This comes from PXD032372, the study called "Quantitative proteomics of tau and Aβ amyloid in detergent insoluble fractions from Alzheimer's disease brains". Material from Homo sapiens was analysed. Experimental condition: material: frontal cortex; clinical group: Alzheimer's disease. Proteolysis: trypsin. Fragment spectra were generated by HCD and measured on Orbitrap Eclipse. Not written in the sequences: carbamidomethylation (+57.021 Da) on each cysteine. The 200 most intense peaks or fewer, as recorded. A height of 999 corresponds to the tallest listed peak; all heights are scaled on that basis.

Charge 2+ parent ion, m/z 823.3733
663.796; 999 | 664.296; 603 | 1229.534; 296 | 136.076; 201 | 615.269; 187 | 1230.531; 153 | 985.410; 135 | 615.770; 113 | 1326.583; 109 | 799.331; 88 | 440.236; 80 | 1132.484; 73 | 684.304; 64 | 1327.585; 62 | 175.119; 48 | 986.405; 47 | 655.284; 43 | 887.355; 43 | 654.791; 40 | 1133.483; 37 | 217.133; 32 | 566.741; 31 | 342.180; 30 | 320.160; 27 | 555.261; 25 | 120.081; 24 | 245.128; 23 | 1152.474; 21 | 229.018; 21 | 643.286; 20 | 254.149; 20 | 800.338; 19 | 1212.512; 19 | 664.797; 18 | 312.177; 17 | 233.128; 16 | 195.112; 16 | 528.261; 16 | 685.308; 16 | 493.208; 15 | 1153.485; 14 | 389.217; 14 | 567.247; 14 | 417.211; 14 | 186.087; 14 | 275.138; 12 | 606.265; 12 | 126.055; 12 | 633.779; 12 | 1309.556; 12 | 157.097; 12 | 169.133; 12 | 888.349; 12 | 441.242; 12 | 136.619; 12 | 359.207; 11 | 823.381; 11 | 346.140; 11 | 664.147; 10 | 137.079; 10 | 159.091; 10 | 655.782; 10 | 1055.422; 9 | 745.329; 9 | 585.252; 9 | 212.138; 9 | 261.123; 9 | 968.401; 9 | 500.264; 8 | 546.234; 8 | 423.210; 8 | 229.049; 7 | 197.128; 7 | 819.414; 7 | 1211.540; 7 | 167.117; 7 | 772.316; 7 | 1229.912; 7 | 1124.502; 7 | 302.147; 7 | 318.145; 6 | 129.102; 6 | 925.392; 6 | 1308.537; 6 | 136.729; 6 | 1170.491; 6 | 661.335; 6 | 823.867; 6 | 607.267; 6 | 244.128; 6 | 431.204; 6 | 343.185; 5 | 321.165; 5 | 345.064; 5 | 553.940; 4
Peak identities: 175.119 [y1] | 312.177 [y2] | 440.236 [y3] | 555.261 [y4] | 684.304 [y5] | 799.331 [y6] | 985.410 [y7] | 493.208 [y7²⁺] | 1132.484 [y8] | 566.741 [y8²⁺] | 1229.534 [y9] | 615.269 [y9²⁺] | 1326.583 [y10] | 663.796 [y10²⁺] | 745.329 [y11²⁺] | 157.097 [b2] | 320.160 [b3] | 417.211 [b4] | 661.335 [b6] | 423.210 [y3-NH3] | 1212.512 [y9-NH3] | 606.265 [y9-H2O²⁺] | 1309.556 [y10-NH3] | 654.791 [y10-H2O²⁺] | 655.284 [y10-NH3²⁺] | 302.147 [b3-H2O] | 129.102 [a2] | 389.217 [a4] | 167.117 [internal-PP-CO] | 195.112 [internal-PP] | 217.133 [internal-PF-CO] | 233.128 [internal-YP-CO] | 245.128 [internal-PF] | 261.123 [internal-YP] | 318.145 [internal-GYP] | 342.180 [internal-PPF] | 431.204 [internal-PFW] | 528.261 [internal-PPFW] | 546.234 [internal-PFWD] | 643.286 [internal-PPFWD] | 120.081 [imm F] | 136.076 [imm Y] | 159.091 [imm W] | 137.079 [imm Y iso1] | 321.165 [b3 iso1] | 343.185 [internal-PPF iso1] | 441.242 [y3 iso1] | 567.247 [y8²⁺ iso1] | 615.770 [y9²⁺ iso1] | 655.782 [y10-NH3²⁺ iso1] | 664.296 [y10²⁺ iso1] | 664.797 [y10²⁺ iso2] | 685.308 [y5 iso1] | 800.338 [y6 iso1] | 986.405 [y7 iso1] | 1133.483 [y8 iso1] | 1230.531 [y9 iso1] | 1327.585 [y10 iso1]
Putative IDs: {"VGYPPFWDEDQHR": 0.99}
PTMs: none; Elemental formula: C76H100N20O22; Calculated mass: 1644.7321 Da; Share of listed intensity explained: 91%; Bonds covered: 11 of 12; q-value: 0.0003; Observed mass: 1644.732 Da